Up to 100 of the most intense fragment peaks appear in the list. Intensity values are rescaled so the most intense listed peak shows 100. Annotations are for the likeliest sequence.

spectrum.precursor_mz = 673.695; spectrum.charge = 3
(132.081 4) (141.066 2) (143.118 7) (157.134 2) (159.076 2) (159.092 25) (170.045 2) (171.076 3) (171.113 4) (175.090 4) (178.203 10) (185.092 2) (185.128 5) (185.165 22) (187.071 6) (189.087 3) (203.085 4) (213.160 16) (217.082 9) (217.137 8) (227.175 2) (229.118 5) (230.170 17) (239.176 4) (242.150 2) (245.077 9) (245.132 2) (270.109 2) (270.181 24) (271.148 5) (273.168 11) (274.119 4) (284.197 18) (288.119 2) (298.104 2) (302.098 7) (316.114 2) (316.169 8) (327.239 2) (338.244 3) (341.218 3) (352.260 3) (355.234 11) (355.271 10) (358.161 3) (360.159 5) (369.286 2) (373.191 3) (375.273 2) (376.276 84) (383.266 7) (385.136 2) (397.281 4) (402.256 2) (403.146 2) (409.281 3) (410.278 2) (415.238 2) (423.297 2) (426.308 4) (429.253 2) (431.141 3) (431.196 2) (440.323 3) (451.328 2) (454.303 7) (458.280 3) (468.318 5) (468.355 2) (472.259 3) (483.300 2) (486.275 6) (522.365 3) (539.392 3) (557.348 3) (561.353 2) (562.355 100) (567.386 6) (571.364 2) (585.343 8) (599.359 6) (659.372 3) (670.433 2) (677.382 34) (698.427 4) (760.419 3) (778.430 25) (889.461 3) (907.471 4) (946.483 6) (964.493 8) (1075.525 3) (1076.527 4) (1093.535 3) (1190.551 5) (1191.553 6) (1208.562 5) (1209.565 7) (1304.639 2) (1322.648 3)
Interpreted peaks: y1 +K[+229.1629] = 376.276, y2 +W = 562.355, y3 +D = 677.382, y4 +T = 778.430, y5 +E = 907.471, y6 +G = 964.493, y7 +E = 1093.535, y8 +D = 1208.562, b2 +VL = 213.160, b3 +G = 270.181, b4 +I = 383.266, b6 +LA = 567.386, b7 +M = 698.427, y2-NH3^2 = 273.168, y3-H2O = 659.372, y4-H2O = 760.419, y5-H2O = 889.461, y6-H2O = 946.483, y7-H2O = 1075.525, y8-H2O = 1190.551, a2 = 185.165, a4 = 355.271, a6 = 539.392, a7 = 670.433, int. LG-CO = 143.118, int. LA-CO = 157.134, int. EG-CO = 159.076, int. LG = 171.113, int. AM-CO = 175.090, int. LA = 185.128, int. EG = 187.071, int. TD-CO = 189.087, int. AM = 203.085, int. TD = 217.082, int. MI-CO = 217.137, int. IL = 227.175, int. ID = 229.118, int. DE = 245.077, int. MI = 245.132, int. GET-H2O = 270.109, int. LGI = 284.197, int. GET = 288.119, int. EGE-H2O = 298.104, int. DEG = 302.098, int. EGE = 316.114, int. LAM = 316.169, int. GILA = 355.234, int. IDE = 358.161, int. MID = 360.159, int. LGIL = 397.281, int. GETD = 403.146, int. ILAM = 429.253, int. DEGE = 431.141, int. AMID = 431.196, imm W = 159.092, tag ion = 230.170, y7-H2O+i = 1076.527, y8-H2O+i = 1191.553
Peptide candidates: {"VLGILAMIDEGETDWK[+229.1629]": "99%"}
Modified residues: a TMT 6/10/11-plex tag on K16
Elemental formula: C88[13C]4H148N19[15N]O28S
Explained intensity: 81%

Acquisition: Source species: Mus musculus. Sample conditions: run type: fraction series; material: liver; genotype: Hlcs floxed; time: 24 h fasted; tmt mix: eGFP-injected control and iCre-injected Hlcs liver knockout; fraction: 6. Digested with trypsin. Measured on Orbitrap Fusion Lumos (HCD).